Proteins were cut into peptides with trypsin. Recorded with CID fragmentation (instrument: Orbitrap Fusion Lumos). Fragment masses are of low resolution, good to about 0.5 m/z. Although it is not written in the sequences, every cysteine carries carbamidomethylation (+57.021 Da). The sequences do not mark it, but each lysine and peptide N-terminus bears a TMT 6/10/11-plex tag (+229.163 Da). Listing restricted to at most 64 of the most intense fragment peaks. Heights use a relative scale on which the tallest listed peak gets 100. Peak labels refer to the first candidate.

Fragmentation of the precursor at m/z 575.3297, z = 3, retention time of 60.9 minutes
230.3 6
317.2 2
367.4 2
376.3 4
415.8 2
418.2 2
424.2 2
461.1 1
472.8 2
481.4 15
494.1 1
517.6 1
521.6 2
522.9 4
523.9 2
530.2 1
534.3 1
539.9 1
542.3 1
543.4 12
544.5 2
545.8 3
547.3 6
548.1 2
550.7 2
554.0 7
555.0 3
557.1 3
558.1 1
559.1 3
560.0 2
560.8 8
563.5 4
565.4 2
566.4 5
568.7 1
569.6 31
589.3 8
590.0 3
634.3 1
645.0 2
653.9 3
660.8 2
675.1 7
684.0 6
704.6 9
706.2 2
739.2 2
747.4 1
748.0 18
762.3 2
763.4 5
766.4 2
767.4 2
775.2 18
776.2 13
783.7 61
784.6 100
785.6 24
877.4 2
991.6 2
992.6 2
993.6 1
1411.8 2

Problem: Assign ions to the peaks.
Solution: y(1) +K (376.3) | y(2) 2+ +K (367.4) | y(3) 2+ +N (424.2) | y(4) 2+ +N (481.4) | y(5) 2+ +E (545.8) | y(6) 2+ +S (589.3) | y(7) 2+ +E (653.9) | y(8) 2+ +T (704.6) | b(1) +S (317.2) | b(3) +TE (547.3) | b(4) +S (634.3) | b(5) +E (763.4) | b(6) +N (877.4) | b(8) 2+ +NK (675.1) | prec-H2O 3+ (569.6) | b(3) M+1 (548.1)

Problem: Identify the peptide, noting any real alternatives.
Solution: STESENNKK
Probability: 99%
Could also be: n/a

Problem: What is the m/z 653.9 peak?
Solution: It is y(7) 2+ at m/z 653.9: the last 7 residues (ESENNKK), charge 2+.

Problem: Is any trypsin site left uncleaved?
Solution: 1: after K8.

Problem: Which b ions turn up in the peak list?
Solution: b1, b3, b4, b5, b6 and b8.

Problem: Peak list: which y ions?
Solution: y1, y2, y3, y4, y5, y6, y7 and y8.